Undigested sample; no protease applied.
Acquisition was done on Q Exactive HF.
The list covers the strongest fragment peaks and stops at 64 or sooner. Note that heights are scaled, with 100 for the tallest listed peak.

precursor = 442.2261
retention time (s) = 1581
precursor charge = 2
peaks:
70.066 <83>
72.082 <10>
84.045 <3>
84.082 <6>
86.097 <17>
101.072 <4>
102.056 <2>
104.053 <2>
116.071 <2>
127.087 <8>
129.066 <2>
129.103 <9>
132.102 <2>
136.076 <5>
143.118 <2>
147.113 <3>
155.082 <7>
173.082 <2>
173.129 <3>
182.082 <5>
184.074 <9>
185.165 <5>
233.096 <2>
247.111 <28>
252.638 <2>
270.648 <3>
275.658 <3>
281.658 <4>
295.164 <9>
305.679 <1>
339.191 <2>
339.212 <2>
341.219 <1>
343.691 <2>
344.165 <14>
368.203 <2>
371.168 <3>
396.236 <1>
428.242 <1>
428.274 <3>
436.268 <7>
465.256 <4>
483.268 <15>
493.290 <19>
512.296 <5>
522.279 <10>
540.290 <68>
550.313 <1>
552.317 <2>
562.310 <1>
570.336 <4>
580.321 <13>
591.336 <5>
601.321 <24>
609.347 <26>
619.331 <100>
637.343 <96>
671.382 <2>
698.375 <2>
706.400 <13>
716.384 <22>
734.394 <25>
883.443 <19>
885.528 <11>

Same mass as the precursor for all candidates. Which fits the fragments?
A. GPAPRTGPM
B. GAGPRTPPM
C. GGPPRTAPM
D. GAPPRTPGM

Option B, GAGPRTPPM.

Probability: 98%
Explained peaks:
70.066,imm P
101.072,a2
104.053,imm M
127.087,internal-GP-28
129.066,b2
155.082,internal-GP
247.111,y2
270.648,b6^2+
344.165,y3
512.296,a6
522.279,b6-18
540.290,b6
609.347,a7
619.331,b7-18
637.343,b7
706.400,a8
716.384,b8-18
734.394,b8
883.443,prec